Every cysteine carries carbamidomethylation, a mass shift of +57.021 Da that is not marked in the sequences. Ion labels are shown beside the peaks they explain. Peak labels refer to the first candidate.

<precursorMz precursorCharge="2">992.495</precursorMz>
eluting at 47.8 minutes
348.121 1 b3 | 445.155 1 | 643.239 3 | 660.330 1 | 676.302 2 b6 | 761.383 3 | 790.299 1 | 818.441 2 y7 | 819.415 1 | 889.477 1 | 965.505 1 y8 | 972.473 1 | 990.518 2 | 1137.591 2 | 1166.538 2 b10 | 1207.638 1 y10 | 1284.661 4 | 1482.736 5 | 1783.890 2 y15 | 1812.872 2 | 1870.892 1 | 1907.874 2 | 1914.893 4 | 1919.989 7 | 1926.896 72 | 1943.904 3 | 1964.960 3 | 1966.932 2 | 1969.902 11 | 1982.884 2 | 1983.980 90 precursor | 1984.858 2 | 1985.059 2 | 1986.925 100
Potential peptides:
  AEM[+15.9949]AKETELFPELNFAK (highly likely, 90%)
Formula: C89H138N20O29S; Explained intensity: 30%; Bond coverage: 6 of 16; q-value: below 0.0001; Precursor neutral mass: 1982.975 Da; Order not shown by the fragments: A1-E2, A4-E6, E8-L9, P11-K17

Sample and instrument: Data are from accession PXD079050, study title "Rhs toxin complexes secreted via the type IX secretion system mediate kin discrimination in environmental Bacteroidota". The sample under study is from Chryseobacterium nematophagum. The sample: material: culture supernatant (secreted proteins); time: overnight culture; extract: TCA precipitation. Enzymatic digestion was performed using trypsin. Instrument: timsTOF HT.